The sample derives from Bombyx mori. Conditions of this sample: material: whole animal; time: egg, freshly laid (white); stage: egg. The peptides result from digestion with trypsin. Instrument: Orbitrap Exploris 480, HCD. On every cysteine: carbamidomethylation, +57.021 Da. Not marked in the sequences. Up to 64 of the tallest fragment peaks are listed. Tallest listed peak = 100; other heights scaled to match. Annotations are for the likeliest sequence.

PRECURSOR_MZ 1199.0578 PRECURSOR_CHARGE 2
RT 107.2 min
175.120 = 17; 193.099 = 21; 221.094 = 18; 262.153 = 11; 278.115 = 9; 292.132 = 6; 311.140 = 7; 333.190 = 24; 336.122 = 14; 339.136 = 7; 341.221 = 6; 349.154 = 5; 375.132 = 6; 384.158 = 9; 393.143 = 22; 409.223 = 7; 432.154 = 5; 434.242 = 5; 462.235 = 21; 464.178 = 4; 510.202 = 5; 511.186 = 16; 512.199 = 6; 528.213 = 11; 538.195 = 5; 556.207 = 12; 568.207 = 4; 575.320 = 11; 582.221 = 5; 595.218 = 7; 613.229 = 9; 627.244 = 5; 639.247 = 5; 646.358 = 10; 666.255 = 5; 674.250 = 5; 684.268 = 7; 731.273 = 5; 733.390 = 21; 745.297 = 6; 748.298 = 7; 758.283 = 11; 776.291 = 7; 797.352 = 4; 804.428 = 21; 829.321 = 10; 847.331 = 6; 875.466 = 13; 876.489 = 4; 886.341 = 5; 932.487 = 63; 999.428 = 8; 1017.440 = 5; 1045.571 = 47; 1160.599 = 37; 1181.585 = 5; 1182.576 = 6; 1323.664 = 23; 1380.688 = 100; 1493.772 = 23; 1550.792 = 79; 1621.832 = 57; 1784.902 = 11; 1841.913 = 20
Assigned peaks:
- 175.120: y1
- 193.099: a2
- 221.094: b2
- 262.153: y2
- 278.115: b3
- 292.132: internal GYA
- 333.190: y3
- 336.122: internal YGD
- 349.154: internal GYAG
- 375.132: b4-H2O
- 384.158: internal YGY
- 393.143: b4
- 462.235: y4
- 528.213: a5
- 538.195: b5-H2O
- 556.207: b5
- 575.320: y5
- 595.218: b6-H2O
- 613.229: b6
- 646.358: y6
- 733.390: y7
- 748.298: a7
- 758.283: b7-H2O
- 776.291: b7
- 804.428: y8
- 829.321: b8-H2O
- 847.331: b8
- 875.466: y9
- 886.341: b9-H2O
- 932.487: y10
- 999.428: b10-H2O
- 1017.440: b10
- 1045.571: y11
- 1160.599: y12
- 1323.664: y13
- 1380.688: y14
- 1493.772: y15
- 1550.792: y16
- 1621.832: y17
- 1784.902: y18
- 1841.913: y19
Peptide call: GYGDYGYAGLGYDIGAASALEASR
Assignment confidence: high
Modified residues: none
Theoretical neutral mass: 2396.0921 Da
Precursor mass error: +3.7 ppm
Backbone bonds with an ion: 22 of 23
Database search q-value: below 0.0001
Order not fixed by the main ion series: G1-Y2